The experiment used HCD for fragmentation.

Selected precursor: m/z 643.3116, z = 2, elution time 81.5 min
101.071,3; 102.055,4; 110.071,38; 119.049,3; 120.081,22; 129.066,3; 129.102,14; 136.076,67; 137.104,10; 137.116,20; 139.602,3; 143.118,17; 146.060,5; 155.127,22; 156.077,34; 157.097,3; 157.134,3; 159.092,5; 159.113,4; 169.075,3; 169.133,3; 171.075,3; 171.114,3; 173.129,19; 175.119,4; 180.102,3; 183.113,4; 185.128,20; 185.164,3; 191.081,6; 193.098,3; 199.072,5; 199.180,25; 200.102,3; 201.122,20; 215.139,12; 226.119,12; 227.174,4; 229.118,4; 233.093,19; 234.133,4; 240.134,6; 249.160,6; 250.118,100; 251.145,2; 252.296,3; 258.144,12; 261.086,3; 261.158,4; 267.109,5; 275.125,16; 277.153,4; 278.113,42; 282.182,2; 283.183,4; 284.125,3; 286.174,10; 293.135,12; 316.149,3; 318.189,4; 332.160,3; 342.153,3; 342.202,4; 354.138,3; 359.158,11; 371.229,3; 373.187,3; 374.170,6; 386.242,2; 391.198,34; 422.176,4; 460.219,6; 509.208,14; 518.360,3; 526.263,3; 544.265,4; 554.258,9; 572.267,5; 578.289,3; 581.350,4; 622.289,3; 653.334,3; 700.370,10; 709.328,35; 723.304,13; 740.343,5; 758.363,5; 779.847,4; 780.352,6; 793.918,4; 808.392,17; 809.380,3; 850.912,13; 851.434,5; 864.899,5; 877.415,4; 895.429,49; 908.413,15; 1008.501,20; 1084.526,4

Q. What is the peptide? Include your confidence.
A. NYLSVSLSEHH
Assignment confidence: very high, 99%

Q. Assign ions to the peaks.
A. 250.118 (a2); 136.076 (Imm-Y); 895.429 (y8); 278.113 (b2); 110.071 (Imm-H); 709.328 (y6); 391.198 (b3); 156.077 (y1); 201.122 (internal LS); 1008.501 (y9); 173.129 (internal LS-CO); 808.392 (y7); 275.125 (y2-H2O); 509.208 (y4); 293.135 (y2); 460.219 (b4-H2O); 249.160 (internal YL-CO); 374.170 (b3-NH3); 267.109 (internal EH); 422.176 (y3); 877.415 (y8-H2O); 183.113 (internal LS-H2O); 277.153 (internal YL); 102.055 (Imm-E); 373.187 (b3-H2O); 261.086 (b2-NH3); 622.289 (y5); 354.138 (internal SEH)

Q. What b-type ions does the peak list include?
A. b2 and b3.

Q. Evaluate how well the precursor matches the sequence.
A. That is an error of -0.9 ppm, since the calculated m/z is 643.3122.

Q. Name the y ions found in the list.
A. y1, y2, y3, y4, y5, y6, y7, y8 and y9.

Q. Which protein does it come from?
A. E3 ubiquitin-protein ligase UBR4 (UBR4, Q5T4S7), residues 672 to 682.